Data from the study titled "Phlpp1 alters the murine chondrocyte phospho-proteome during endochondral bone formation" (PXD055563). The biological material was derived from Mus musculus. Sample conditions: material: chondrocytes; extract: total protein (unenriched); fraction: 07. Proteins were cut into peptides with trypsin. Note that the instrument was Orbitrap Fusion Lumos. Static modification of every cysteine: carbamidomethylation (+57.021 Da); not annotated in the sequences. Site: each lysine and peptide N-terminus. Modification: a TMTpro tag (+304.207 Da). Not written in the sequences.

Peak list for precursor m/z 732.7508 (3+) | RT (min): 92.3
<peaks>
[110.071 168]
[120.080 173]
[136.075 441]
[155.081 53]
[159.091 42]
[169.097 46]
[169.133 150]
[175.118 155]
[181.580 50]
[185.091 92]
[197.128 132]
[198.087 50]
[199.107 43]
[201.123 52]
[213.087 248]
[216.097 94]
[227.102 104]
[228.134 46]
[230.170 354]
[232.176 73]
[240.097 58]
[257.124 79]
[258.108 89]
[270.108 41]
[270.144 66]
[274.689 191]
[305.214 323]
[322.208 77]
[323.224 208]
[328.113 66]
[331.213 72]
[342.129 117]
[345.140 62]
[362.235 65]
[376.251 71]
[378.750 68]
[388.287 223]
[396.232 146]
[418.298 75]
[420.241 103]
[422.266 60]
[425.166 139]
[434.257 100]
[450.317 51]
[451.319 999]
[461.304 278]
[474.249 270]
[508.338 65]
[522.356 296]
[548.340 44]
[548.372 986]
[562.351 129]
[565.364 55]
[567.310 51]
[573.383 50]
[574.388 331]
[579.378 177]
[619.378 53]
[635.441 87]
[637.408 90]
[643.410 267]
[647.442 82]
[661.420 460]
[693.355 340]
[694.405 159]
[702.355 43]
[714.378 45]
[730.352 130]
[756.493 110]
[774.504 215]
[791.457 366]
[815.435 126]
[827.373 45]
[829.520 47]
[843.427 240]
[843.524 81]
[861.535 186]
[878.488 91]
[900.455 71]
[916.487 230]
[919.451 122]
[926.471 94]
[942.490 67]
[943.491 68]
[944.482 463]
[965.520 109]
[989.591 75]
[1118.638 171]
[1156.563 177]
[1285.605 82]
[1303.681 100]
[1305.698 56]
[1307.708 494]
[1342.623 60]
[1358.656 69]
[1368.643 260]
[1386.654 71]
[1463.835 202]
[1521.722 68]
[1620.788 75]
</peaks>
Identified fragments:
305.214	cleaved tag
345.140	SQE internal
362.235	b1
396.232	y4 2+
451.319	y1
461.304	b2
562.351	y2-NH3
574.388	b3
579.378	y2
643.410	b4-H2O
661.420	b4
694.405	y3
756.493	b5-H2O
774.504	b5
791.457	y4
843.524	b6-H2O
861.535	b6
878.488	y5
965.520	y6
989.591	b7
1118.638	b8
Best candidate: GVISLSQELSSPDQK (almost certain)
Mods: only the fixed ones; Chemical formula: C83[13C]14H164N20[15N]4O32; Share of listed intensity explained: 31%; Bonds covered: 14 of 14; Source protein: AP-4 complex subunit mu-1 (Ap4m1, Q9JKC7); Protein positions: 339-353; Organism: Mus musculus; Precursor neutral mass: 2195.231 Da; Stretches of unproven order: none